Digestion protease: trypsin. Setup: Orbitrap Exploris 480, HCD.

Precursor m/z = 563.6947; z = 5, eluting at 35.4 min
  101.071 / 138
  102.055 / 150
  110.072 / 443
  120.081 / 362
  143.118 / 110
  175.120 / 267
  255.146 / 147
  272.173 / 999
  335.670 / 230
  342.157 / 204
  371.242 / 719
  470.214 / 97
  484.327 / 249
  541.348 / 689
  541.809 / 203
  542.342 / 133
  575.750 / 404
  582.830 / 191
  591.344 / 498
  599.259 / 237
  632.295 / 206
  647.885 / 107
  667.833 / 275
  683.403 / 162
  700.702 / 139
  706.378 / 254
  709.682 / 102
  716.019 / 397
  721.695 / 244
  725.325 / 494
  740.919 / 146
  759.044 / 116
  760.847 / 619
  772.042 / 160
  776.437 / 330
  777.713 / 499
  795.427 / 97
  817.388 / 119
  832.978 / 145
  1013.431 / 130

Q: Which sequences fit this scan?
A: FGHQEVDAEHLADALVRQEQGLVPR
Match probability: 0.99

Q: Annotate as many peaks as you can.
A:
mz,ion
101.071,imm Q
102.055,imm E
110.072,imm H
120.081,imm F
175.120,y1
255.146,y2-NH3
272.173,y2
342.157,b3
371.242,y3
470.214,b4
484.327,y4
541.348,y5
541.809,y9(2+)
575.750,b10(2+)
582.830,y10-NH3(2+)
591.344,y10(2+)
599.259,b5
632.295,b11(2+)
647.885,y11(2+)
683.403,y12(2+)
706.378,y19(3+)
716.019,b19(3+)
725.325,b13(2+)
740.919,y13(2+)
760.847,b14(2+)
776.437,y14(2+)
777.713,b21(3+)
817.388,b15(2+)
832.978,y15(2+)
1013.431,b9

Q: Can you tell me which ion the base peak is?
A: The m/z 272.173 peak is y2, meaning the last 2 residues (PR), charge 1+.